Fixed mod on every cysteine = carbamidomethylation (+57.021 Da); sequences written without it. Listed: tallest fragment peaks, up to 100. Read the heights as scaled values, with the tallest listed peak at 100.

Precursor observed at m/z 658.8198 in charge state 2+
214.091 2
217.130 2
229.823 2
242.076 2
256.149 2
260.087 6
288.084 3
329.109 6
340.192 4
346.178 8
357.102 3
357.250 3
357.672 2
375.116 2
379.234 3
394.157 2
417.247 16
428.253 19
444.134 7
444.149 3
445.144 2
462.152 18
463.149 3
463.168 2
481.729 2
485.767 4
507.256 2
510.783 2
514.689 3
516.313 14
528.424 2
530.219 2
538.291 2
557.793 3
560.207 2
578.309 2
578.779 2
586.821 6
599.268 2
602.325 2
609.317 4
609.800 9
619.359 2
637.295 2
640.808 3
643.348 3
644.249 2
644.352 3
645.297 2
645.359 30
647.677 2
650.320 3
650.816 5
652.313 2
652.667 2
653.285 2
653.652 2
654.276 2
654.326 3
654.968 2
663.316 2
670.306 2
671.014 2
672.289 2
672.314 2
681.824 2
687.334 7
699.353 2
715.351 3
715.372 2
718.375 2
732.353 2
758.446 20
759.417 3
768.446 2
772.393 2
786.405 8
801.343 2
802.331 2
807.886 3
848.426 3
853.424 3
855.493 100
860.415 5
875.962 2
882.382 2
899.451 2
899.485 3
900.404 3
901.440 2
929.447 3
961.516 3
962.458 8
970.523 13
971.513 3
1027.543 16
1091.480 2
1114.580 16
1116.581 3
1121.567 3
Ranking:
1. SDSGDPLEVLER - 50%
2. SDSGDPIEVLER - 50%
I/L variants: identical fragment masses.
Observed mass: 1315.625 Da
Explained peaks under the best match: 242.076 -> int DSG-H2O, 260.087 -> int DSG, 329.109 -> b4-H2O+, 375.116 -> int DSGD, 417.247 -> y3+, 428.253 -> y7++, 444.134 -> b5-H2O+, 462.152 -> b5+, 485.767 -> y8++, 516.313 -> y4+, 557.793 -> y10++, 645.359 -> y5+, 650.320 -> precursor-NH3++, 654.276 -> b7-H2O+, 672.289 -> b7+, 758.446 -> y6+, 855.493 -> y7+, 882.382 -> b9-H2O+, 900.404 -> b9+, 970.523 -> y8+, 1027.543 -> y9+, 1114.580 -> y10+

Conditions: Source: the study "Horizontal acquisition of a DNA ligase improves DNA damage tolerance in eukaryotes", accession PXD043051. The sample comes from Adineta vaga. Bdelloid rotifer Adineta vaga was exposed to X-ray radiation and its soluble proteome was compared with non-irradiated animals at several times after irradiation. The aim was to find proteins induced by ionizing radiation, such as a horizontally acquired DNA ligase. Conditions of this sample: material: whole animal soluble protein extract. Proteins were digested with trypsin. Tandem mass spectra were obtained on timsTOF Pro.